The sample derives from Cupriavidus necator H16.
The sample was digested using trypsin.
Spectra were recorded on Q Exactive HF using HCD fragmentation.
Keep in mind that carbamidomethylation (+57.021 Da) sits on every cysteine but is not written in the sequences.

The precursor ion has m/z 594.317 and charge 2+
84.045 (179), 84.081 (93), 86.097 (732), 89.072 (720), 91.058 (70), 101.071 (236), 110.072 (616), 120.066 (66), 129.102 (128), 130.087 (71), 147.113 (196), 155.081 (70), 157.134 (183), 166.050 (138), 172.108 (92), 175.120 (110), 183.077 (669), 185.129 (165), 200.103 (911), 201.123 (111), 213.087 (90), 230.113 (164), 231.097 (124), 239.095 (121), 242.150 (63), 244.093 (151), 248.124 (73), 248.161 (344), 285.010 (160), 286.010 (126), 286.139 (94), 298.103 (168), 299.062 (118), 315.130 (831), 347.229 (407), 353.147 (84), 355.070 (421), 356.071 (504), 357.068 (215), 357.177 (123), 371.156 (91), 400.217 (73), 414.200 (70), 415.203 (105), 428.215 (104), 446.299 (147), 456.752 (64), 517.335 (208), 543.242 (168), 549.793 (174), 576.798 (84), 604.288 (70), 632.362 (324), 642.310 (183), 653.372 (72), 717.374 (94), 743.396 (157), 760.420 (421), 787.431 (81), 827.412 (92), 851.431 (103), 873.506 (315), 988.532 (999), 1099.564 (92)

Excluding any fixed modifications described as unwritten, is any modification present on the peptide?
No, none.

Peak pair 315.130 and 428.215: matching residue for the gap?
The peaks are 113.085 apart, matching leucine or isoleucine (L/I) with residue mass 113.084.

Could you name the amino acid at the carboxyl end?
K, that is, lysine.

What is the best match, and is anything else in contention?
1. AQDLQDAVVTK [firm]

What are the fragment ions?
84.05  imm Q-NH3
84.08  imm K-NH3
86.10  imm L/I
101.07  imm Q
129.10  y1-H2O
130.09  y1-NH3
147.11  y1
172.11  a2
183.08  b2-NH3
200.10  b2
201.12  internal-VT
242.15  internal-LQ
244.09  internal-QD
248.16  y2
286.14  internal-DAV
298.10  b3-NH3
315.13  b3
347.23  y3
357.18  internal-QDL
400.22  a4
414.20  internal-QDAV
428.22  b4
446.30  y4
517.34  y5
549.79  y10-H2O++
632.36  y6
743.40  y7-NH3
760.42  y7
873.51  y8
988.53  y9
1099.56  y10-NH3

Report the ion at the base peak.
The signal at m/z 988.532 corresponds to y9, namely the last 9 residues (DLQDAVVTK), charge 1+.